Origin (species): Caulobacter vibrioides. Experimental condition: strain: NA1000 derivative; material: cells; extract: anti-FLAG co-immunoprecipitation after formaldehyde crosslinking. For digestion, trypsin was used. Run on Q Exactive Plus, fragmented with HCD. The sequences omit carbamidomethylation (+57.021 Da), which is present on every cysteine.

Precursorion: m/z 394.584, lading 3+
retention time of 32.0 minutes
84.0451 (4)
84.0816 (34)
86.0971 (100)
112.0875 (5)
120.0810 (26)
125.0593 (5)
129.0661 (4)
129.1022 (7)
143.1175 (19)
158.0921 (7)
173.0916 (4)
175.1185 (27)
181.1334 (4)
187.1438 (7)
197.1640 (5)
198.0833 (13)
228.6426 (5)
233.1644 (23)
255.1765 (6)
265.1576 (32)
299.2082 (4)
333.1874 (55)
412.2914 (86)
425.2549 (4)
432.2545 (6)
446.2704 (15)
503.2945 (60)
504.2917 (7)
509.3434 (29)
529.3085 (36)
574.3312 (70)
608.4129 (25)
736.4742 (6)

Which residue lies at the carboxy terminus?
Arginine [R].

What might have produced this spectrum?
KAVLPVAGLGTR (99%)

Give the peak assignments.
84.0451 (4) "unassigned"
84.0816 (34) "immonium K-NH3"
86.0971 (100) "immonium L/I"
112.0875 (5) "immonium R-NH3"
120.0810 (26) "unassigned"
125.0593 (5) "unassigned"
129.0661 (4) "internal AG"
129.1022 (7) "unassigned"
143.1175 (19) "unassigned"
158.0921 (7) "y1-NH3"
173.0916 (4) "unassigned"
175.1185 (27) "y1"
181.1334 (4) "unassigned"
187.1438 (7) "unassigned"
197.1640 (5) "unassigned"
198.0833 (13) "unassigned"
228.6426 (5) "unassigned"
233.1644 (23) "unassigned"
255.1765 (6) "b5 2+"
265.1576 (32) "unassigned"
299.2082 (4) "b3"
333.1874 (55) "y3"
412.2914 (86) "b4"
425.2549 (4) "unassigned"
432.2545 (6) "unassigned"
446.2704 (15) "y4"
503.2945 (60) "y5"
504.2917 (7) "unassigned"
509.3434 (29) "b5"
529.3085 (36) "unassigned"
574.3312 (70) "y6"
608.4129 (25) "b6"
736.4742 (6) "b8"

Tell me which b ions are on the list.
b3, b4, b5, b6 and b8.

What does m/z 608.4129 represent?
m/z 608.4129 represents b6, namely the first 6 residues (KAVLPV), charge 1+.

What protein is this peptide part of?
UTP--glucose-1-phosphate uridylyltransferase (CCNA_03752, A0A0H3CCD6), residues 13 to 24.

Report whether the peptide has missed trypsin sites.
1 left uncut: after K1.